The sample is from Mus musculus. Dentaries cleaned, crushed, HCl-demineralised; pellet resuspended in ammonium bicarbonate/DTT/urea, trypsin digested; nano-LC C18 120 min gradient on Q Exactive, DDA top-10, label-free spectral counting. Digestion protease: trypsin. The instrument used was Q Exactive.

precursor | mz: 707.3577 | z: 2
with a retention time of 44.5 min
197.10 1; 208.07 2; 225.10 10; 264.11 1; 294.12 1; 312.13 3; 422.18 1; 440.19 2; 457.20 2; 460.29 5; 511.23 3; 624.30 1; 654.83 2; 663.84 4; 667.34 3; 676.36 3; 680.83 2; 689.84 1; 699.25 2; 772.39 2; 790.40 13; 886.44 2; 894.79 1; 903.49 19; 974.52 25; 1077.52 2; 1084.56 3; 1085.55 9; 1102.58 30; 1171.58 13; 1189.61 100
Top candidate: SHSQAINTDRTAL [99%]
Modifications: none; Formula: C57H96N20O22; Share of listed intensity explained: 89%; Bonds covered: 8 of 12; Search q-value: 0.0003; Cleavage: one end was not made by the enzyme; Residues whose order the peaks leave open: T8-D9, R10-L13
Ions assigned: 197.10 [a2], 225.10 [b2], 294.12 [b3-H2O], 312.13 [b3], 422.18 [b4-H2O], 440.19 [b4], 460.29 [y4], 511.23 [b5], 624.30 [b6], 654.83 [y12-H2O^2], 663.84 [y12^2], 676.36 [y6], 772.39 [y7-H2O], 790.40 [y7], 903.49 [y8], 974.52 [y9], 1084.56 [y10-H2O], 1085.55 [y10-NH3], 1102.58 [y10], 1189.61 [y11]